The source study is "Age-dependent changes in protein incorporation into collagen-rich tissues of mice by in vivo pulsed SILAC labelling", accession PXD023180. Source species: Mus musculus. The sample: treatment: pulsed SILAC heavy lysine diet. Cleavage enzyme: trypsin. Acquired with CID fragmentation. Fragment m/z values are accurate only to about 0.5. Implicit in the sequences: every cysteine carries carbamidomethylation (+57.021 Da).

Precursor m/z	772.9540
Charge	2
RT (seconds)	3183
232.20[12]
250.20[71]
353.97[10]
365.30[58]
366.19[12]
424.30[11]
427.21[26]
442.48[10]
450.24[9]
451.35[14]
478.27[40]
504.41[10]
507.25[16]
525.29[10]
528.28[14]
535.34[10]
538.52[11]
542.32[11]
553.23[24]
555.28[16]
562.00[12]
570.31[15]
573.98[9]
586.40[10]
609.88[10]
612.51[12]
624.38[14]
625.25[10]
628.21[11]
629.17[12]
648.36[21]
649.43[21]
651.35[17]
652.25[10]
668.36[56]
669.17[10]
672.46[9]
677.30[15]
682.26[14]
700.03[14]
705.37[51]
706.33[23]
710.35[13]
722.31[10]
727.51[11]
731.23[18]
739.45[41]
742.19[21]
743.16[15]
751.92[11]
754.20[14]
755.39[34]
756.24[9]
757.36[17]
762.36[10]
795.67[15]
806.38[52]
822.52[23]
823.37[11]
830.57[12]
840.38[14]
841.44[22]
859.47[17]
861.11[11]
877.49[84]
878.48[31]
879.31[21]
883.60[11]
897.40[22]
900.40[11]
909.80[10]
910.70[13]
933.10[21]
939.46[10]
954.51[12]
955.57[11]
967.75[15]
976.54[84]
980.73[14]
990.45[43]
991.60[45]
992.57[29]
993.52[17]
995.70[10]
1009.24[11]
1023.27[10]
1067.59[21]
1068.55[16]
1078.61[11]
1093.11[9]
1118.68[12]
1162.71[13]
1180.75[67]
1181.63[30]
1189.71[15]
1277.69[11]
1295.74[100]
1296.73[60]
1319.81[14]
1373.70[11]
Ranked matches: {"LLEAQIATGGIIDPK(+6.02)": "99%"}
Modifications: a heavy SILAC label on K15
Chemical formula: C63[13C]6H119N17O22
Theoretical neutral mass: 1543.8917 Da
Intensity explained: 53%
Protein's organism: Mus musculus
Observed mass: 1543.893 Da
Residues the ladder does not order: L1-E3, P14-K15
Peak assignments:
ion	m/z
y2-H2O	232.20
y2	250.20
y3	365.30
y3 13C	366.19
b4	427.21
y4	478.27
b5	555.28
y6	648.36
b6-NH3	651.35
b6	668.36
b6 13C	669.17
y7	705.37
y7 13C	706.33
b7	739.45
y8	806.38
b8-H2O	822.52
b8-H2O 13C	823.37
b8	840.38
y9-H2O	859.47
y9	877.49
y9 13C	878.48
b9	897.40
b10	954.51
y10	990.45
b11	1067.59
b11 13C	1068.55
y11	1118.68
b12-H2O	1162.71
b12	1180.75
b12 13C	1181.63
y12	1189.71
b13-H2O	1277.69
b13	1295.74
b13 13C	1296.73